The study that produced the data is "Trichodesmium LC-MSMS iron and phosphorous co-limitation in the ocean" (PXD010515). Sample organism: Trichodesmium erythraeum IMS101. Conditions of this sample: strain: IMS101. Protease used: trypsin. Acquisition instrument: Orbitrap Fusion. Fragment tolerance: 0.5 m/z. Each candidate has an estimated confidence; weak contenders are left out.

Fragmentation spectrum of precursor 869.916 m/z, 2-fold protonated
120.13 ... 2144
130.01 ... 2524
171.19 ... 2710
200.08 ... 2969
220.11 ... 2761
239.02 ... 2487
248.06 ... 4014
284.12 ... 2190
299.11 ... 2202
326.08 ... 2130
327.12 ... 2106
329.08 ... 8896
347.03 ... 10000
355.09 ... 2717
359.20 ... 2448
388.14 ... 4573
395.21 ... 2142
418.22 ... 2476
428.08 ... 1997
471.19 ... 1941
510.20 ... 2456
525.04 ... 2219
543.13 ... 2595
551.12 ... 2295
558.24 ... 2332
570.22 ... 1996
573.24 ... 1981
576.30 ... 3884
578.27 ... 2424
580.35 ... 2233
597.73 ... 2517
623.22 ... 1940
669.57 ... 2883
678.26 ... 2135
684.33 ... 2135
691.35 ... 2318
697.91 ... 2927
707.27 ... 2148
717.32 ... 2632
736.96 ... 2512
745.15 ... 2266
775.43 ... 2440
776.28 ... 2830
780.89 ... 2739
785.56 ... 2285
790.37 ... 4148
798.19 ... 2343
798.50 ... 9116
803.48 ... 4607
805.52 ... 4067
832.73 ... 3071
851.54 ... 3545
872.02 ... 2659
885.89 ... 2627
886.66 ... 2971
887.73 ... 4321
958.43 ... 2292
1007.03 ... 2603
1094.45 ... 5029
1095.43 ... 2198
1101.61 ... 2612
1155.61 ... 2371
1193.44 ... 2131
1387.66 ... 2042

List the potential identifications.
C(+57.02)SVAQVSNWMSTAVAK
Reliability: very high

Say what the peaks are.
y1-NH3 = 130.01 | y2-H2O = 200.08 | a2 = 220.11 | b2 = 248.06 | y3-H2O = 299.11 | b3-H2O = 329.08 | b3 = 347.03 | y4 = 388.14 | b4 = 418.22 | y5-H2O = 471.19 | y6-H2O = 558.24 | y6 = 576.30 | y7 = 707.27 | y15 2+ = 790.37 | y10 = 1094.45 | y10 M+1 = 1095.43 | y11 = 1193.44